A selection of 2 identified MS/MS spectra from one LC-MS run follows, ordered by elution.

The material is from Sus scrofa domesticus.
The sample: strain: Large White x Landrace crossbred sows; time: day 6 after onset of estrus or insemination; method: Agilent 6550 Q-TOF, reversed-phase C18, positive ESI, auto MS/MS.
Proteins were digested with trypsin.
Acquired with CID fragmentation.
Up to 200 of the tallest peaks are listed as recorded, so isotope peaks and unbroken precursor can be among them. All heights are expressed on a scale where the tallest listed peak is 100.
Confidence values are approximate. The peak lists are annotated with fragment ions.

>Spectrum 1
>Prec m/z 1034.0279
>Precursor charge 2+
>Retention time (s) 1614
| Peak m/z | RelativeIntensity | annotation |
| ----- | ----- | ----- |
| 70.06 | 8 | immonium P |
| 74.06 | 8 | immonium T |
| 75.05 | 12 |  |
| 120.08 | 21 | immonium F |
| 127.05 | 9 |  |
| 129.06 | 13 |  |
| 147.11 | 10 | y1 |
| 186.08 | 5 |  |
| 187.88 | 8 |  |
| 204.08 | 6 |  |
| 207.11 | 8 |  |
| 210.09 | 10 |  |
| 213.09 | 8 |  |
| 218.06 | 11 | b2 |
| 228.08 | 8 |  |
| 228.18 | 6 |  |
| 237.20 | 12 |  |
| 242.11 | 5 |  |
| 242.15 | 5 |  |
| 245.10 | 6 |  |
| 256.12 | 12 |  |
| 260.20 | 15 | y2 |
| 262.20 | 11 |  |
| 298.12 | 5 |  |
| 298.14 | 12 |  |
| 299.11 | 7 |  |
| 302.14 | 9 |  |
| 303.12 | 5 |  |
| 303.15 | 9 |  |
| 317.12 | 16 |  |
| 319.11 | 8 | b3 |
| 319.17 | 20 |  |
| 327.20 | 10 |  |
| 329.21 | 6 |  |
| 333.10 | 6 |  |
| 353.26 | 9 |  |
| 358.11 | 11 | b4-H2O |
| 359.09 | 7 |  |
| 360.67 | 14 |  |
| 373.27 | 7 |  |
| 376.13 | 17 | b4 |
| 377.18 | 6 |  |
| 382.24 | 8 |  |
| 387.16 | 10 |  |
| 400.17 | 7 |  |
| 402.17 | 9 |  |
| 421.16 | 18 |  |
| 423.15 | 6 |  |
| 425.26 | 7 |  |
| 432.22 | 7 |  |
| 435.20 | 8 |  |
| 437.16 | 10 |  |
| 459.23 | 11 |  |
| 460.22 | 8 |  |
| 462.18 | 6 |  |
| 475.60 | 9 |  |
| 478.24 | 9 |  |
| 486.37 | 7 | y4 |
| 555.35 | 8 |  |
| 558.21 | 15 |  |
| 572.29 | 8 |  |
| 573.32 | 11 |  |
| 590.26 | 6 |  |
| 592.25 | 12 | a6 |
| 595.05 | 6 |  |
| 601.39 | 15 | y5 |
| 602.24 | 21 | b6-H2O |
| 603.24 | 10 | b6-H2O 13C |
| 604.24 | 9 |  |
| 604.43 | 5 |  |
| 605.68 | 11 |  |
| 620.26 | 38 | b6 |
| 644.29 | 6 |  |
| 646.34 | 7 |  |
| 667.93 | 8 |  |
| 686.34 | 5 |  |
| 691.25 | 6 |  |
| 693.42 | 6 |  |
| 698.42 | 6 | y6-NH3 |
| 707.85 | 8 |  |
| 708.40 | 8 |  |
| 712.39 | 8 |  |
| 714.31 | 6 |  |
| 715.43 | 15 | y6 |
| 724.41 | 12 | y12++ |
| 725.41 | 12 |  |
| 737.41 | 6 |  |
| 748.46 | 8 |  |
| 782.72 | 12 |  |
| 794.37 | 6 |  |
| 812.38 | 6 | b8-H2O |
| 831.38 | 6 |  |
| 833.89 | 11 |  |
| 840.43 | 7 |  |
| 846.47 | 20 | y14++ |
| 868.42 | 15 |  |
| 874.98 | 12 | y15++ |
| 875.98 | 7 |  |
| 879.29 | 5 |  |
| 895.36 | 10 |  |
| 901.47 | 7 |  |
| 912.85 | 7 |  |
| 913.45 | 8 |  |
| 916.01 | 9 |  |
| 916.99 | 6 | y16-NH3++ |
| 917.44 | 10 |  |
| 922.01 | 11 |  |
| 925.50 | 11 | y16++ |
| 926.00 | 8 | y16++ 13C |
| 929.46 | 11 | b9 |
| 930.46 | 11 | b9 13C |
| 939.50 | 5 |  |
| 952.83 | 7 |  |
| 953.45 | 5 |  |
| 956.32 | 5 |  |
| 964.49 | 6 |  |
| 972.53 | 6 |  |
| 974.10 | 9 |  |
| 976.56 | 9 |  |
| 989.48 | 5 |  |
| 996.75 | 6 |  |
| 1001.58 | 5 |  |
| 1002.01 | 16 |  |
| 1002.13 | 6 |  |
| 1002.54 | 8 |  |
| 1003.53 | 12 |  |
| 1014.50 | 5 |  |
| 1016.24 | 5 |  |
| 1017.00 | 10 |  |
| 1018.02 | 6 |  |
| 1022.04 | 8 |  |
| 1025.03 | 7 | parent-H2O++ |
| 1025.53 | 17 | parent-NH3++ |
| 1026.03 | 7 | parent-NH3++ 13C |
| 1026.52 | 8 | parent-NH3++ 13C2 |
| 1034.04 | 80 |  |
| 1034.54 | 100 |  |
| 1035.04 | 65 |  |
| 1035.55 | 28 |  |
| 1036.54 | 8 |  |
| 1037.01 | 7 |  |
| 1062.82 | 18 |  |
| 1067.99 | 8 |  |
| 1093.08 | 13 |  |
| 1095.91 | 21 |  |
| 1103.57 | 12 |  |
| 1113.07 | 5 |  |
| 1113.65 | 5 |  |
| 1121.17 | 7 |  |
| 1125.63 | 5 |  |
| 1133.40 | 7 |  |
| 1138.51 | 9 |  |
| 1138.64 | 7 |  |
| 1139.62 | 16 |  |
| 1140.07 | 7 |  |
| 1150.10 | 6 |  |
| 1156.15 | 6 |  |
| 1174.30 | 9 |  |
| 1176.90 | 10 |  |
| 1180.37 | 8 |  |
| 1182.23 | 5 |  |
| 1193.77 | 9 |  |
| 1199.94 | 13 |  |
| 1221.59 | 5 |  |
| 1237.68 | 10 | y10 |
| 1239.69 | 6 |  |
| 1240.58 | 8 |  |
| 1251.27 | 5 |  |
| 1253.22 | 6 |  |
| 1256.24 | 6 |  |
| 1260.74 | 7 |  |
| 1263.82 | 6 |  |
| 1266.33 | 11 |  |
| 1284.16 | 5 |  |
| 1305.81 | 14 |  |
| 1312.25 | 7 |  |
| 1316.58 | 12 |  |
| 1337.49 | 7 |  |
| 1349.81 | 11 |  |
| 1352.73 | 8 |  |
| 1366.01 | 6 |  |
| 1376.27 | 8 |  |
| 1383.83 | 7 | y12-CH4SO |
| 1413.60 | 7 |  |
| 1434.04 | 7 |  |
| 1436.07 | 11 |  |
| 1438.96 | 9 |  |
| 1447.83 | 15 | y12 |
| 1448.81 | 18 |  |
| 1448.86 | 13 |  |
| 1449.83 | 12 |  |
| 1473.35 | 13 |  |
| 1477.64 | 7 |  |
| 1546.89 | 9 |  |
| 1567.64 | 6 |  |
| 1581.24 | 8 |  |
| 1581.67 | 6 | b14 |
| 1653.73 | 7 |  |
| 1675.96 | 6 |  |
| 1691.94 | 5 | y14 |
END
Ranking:
  C[Carbamidomethyl]GTGPFPLVYM[Oxidation]LNDLLLK - high
Error: -8.1 ppm
Explained intensity: 20%
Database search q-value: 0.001
Termini: one end was not made by the enzyme

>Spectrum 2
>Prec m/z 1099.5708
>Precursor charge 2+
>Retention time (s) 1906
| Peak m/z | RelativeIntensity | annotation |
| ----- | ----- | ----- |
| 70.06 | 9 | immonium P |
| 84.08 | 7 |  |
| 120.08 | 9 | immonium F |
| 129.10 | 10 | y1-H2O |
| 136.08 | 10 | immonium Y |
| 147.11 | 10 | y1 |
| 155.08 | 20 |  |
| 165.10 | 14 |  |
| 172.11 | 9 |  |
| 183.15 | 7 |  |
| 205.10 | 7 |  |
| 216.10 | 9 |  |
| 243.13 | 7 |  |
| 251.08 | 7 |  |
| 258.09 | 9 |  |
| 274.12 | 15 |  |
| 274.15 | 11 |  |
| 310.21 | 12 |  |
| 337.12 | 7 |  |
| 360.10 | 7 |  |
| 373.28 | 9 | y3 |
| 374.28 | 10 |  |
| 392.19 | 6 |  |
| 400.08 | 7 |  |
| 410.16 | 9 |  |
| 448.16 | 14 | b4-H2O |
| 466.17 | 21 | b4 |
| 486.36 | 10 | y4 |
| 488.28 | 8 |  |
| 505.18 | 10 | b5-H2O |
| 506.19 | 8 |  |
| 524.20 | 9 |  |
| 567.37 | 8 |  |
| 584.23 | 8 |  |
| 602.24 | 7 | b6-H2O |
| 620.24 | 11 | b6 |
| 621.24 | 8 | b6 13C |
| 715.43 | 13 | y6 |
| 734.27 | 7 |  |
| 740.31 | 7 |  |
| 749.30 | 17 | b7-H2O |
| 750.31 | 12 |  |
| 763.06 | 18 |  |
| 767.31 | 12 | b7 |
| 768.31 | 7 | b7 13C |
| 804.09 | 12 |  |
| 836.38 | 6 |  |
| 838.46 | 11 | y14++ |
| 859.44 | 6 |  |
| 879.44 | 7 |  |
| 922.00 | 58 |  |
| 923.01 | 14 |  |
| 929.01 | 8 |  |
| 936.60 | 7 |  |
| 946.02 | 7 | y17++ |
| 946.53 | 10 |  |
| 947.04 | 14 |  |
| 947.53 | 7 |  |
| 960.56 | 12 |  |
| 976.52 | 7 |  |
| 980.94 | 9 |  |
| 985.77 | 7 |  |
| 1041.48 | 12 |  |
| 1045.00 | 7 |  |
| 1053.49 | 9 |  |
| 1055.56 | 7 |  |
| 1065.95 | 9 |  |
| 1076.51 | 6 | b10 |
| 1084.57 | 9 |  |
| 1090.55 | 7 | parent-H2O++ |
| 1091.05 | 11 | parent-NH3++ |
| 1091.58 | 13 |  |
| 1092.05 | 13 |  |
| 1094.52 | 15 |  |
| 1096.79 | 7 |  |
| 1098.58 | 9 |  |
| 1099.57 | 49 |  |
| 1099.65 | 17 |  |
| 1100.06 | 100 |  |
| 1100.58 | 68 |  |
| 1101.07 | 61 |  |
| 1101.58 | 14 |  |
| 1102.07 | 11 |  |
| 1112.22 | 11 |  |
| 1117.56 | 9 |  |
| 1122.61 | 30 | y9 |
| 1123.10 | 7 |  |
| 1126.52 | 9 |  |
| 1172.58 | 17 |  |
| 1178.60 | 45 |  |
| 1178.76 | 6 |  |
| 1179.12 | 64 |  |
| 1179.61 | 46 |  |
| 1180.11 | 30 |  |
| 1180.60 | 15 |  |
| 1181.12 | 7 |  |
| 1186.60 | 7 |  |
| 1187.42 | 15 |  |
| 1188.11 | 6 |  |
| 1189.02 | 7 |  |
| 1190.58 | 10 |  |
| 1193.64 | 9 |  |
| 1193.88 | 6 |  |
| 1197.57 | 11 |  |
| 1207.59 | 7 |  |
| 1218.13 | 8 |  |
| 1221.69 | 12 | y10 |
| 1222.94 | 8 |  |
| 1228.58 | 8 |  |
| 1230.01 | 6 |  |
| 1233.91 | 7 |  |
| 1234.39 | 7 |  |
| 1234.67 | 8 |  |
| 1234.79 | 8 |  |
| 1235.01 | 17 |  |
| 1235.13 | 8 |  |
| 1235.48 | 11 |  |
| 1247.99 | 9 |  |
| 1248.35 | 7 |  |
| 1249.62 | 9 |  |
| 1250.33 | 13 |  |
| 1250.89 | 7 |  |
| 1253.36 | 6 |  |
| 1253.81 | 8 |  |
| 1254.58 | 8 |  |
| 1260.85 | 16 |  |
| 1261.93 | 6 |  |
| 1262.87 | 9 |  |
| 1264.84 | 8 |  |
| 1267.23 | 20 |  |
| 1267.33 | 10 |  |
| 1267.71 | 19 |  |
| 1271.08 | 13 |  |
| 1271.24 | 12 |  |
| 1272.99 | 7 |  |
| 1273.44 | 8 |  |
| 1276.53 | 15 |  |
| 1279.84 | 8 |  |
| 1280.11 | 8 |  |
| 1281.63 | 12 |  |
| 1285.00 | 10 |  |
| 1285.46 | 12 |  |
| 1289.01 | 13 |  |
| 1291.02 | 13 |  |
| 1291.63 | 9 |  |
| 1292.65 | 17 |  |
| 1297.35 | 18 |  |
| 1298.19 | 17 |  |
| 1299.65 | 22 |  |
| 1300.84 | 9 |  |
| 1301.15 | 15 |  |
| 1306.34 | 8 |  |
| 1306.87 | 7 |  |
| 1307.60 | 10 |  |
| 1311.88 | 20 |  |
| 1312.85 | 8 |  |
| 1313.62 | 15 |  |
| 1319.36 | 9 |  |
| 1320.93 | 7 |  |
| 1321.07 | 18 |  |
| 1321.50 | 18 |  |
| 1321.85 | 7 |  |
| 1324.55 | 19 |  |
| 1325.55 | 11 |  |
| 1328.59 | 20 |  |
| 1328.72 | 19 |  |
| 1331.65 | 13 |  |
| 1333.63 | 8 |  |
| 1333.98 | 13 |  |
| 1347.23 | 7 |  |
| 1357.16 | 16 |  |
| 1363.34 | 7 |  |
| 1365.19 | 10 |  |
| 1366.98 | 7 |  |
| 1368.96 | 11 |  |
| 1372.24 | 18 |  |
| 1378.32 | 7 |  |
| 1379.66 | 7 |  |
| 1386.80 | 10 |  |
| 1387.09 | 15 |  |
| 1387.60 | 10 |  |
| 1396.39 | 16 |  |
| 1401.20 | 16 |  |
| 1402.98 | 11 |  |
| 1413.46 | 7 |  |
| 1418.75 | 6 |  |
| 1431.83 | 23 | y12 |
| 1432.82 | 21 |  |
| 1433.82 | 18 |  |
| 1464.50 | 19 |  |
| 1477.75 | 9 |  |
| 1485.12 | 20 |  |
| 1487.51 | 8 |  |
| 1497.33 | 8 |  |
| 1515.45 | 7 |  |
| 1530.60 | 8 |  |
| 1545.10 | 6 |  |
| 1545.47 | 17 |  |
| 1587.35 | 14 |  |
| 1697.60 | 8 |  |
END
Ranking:
  FC[Carbamidomethyl]GTGPFPLVYMLNDLLLK - high
Error: -2.1 ppm
Explained intensity: 11%
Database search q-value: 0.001
Termini: one end was not made by the enzyme